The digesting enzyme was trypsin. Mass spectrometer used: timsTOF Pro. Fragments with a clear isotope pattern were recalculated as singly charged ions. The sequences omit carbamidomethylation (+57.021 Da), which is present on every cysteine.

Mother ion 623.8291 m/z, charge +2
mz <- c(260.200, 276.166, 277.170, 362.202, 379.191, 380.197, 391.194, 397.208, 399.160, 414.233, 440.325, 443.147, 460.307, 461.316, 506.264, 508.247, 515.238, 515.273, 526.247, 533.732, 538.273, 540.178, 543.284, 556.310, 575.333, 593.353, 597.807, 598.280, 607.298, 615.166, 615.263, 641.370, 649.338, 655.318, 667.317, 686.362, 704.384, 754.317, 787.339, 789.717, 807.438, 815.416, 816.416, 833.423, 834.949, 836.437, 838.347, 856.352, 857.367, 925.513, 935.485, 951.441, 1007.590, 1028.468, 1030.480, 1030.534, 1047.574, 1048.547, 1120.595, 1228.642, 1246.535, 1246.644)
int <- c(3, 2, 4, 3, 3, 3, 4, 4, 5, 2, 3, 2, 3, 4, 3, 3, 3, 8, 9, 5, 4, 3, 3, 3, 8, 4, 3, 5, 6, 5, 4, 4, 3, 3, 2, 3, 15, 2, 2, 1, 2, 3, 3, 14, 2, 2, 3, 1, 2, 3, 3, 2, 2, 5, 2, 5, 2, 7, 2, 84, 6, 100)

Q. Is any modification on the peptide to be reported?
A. Yes, report hydroxyisobutyrylation on K3.

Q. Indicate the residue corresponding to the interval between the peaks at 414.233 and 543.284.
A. The gap is 129.051, which matches glutamate (E), residue mass 129.043.

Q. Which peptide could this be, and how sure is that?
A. QAK[hydroxyisobutyryl]EEDSIIK, probability 0.90

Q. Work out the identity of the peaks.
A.
260.200 y2
460.307 y4
575.333 y5
704.384 y6
833.423 y7
1047.574 y8
414.233 b3
543.284 b4
787.339 b6
686.362 y6-H2O
815.416 y7-H2O
1030.534 y8-NH3
515.273 y8-H2O 2+
397.208 b3-NH3
526.247 b4-NH3
856.352 b7-H2O
857.367 b7-NH3
1246.644 prec

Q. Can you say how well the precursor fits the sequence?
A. The calculated m/z comes out at 623.8299, for an error of -1.3 ppm.